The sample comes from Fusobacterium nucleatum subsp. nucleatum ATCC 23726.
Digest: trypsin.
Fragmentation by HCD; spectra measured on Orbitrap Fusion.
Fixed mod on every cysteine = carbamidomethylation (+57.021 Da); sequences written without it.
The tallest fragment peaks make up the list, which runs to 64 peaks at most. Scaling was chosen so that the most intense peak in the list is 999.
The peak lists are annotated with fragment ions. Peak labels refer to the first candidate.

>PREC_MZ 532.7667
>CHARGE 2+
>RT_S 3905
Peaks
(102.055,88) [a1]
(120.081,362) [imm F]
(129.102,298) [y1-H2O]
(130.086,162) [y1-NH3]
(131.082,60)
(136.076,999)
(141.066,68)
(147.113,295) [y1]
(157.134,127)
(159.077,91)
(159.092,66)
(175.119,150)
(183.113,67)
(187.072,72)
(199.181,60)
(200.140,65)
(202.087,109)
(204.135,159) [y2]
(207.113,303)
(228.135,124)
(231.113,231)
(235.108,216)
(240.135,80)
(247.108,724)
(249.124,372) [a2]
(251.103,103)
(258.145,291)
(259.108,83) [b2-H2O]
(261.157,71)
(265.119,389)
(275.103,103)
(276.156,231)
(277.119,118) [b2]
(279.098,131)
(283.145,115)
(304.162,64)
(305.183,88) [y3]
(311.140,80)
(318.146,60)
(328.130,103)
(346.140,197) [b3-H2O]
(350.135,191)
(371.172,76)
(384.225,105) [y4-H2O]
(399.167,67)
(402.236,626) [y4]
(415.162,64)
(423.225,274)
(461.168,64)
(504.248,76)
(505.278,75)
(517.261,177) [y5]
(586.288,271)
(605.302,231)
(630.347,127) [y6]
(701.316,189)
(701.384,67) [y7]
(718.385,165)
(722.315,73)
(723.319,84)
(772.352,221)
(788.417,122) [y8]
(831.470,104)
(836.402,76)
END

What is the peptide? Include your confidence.
EFSALDPTGK (almost certain, 99%)

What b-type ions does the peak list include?
b2.

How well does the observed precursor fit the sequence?
The deviation from the calculated m/z of 532.7666 is +0.2 ppm.